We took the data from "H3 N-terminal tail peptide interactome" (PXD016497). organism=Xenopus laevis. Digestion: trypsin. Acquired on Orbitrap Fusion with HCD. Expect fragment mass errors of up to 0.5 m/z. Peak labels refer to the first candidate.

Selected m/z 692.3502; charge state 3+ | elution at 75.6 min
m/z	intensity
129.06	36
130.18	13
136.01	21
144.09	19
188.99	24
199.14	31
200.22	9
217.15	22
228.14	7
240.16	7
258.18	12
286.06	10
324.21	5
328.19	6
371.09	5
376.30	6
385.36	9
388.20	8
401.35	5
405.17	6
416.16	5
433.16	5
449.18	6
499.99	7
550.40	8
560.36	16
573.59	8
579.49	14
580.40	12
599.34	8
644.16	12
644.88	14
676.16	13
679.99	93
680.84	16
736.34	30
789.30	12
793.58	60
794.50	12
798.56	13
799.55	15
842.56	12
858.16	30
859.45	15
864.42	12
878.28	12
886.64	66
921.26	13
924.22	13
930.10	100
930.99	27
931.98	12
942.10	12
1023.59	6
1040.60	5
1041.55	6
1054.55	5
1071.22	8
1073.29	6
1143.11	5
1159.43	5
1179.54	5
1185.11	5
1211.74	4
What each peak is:
188.99	a2
199.14	b2-H2O
217.15	b2
286.06	b3-H2O
401.35	y3-NH3
550.40	b11-H2O++
644.16	b13++ or y12++
679.99	y13++
736.34	y14++
793.58	y15++
858.16	y16++
859.45	y8
886.64	y17++
930.10	y18++
942.10	b19-H2O++
1054.55	y10-NH3
Match: DTSGENIAESLVAEGLASRR, high, 99%
Mods: none | Chemical formula: C84H143N27O34 | Calculated monoisotopic mass: 2074.0291 Da | Precursor error: -0.1 ppm | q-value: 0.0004 | Order taken from the database: D1-T2, A8-V12, A13-R20